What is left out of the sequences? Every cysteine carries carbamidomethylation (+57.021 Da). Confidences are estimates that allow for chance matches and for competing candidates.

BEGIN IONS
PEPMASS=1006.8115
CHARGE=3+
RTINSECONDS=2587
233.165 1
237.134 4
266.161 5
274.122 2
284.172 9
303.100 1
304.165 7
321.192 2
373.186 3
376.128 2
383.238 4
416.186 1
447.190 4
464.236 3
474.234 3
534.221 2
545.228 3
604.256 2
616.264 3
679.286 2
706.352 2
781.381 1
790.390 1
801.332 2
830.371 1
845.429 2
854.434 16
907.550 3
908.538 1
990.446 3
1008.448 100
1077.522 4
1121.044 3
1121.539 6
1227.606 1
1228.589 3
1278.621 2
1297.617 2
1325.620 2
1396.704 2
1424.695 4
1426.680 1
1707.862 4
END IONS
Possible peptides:
- (carb)-FLCTGGVSPYADPNTCRGDSGGPLIVHK (fairly high, 90%)
Molecular formula: C129H200N38O42S2 | From protein: Complement factor B (CFB, P00751) | Protein's organism: Homo sapiens | Residues the ladder does not order: F1-L2, C3-T4, P9-D12, P13-D19, S20-I25, H27-K28
Peaks accounted for:
- 284.172: y2
- 383.238: y3
- 907.550: y9
- 1707.862: y16
- 854.434: y16^2
- 1077.522: y20^2
- 1121.044: y21^2
- 1227.606: y24^2
- 304.165: b2
- 679.286: b6
- 266.161: y2-H2O
- 845.429: y16-H2O^2
- 604.256: b5-H2O
- 376.128: NTC internal
- 416.186: RGDS internal
- 447.190: PYAD internal
- 1121.539: y21^2 iso1

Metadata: The sample was sourced from Homo sapiens. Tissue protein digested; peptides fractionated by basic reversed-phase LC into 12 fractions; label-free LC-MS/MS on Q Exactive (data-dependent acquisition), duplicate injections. Recorded for this sample: material: lung tissue; clinical group: lung squamous cell carcinoma tumor; method: label-free LC-MS/MS, Q Exactive, basic reversed-phase fractionation; fraction: bRPLC fraction 05. enzyme=trypsin. Dissociation method: HCD.